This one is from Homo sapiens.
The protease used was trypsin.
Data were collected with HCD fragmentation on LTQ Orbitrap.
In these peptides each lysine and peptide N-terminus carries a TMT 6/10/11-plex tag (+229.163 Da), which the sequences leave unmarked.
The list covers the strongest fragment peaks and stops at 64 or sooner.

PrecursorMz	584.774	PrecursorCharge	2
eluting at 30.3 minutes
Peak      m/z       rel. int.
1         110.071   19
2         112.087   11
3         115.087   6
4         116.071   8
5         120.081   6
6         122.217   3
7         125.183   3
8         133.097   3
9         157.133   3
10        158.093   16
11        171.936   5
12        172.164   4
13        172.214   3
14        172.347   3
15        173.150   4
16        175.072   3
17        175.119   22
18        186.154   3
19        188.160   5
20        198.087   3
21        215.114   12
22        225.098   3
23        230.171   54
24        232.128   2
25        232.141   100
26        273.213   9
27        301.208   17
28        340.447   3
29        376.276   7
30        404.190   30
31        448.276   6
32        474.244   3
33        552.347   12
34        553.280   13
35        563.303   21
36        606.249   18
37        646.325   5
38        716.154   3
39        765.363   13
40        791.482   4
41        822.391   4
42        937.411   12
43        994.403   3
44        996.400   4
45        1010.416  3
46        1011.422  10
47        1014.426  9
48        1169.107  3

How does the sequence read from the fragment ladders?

The precursor at m/z 584.774 with charge 2+ has a neutral mass of 1167.533 Da.

y series, read from the C-terminus, beginning at water plus a proton (19.018):
y1 175.119: +156.101 = R
y2 232.141: +57.022 = G
y4 404.190: +172.049 = a gap that could be D + G
y6 606.249: +202.059 = a gap that could be A + M, or C + V, or D + S
What is left from the last y ion to MH+: 562.29 = a gap that could be F + W, or M(+15.99) + W, after taking off the terminal +229.16

Take a proton (1.007) as the start and read the b series from the N-terminus:
b1 301.208: +300.201 = A with the terminal +229.16
b2 448.276: +147.068 = F
b3 563.303: +115.027 = D
b5 765.363: +202.060 = a gap that could be A + M, or C + V, or D + S
b6 822.391: +57.028 = G
b7 937.411: +115.020 = D
From the end of the b ladder to the whole peptide (MH+, less water): 213.12 = a gap that could be G + R, or N + V

So far the sequence reads AFD[gap 202.060]GDGR, with masses in place of the unread parts.

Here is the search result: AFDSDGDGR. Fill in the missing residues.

202.060 = SD (calculated 202.059)
Calculated mass 1167.536 Da; observed 1167.533 Da.

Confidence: 99%
Peak identities:
- 112.087: Imm-R-17
- 120.081: Imm-F
- 158.093: y1-17
- 175.119: y1
- 215.114: y2-17
- 230.171: tag ion
- 232.141: y2
- 273.213: a1
- 301.208: b1
- 404.190: y4
- 448.276: b2
- 563.303: b3
- 606.249: y6
- 765.363: b5
- 822.391: b6
- 937.411: b7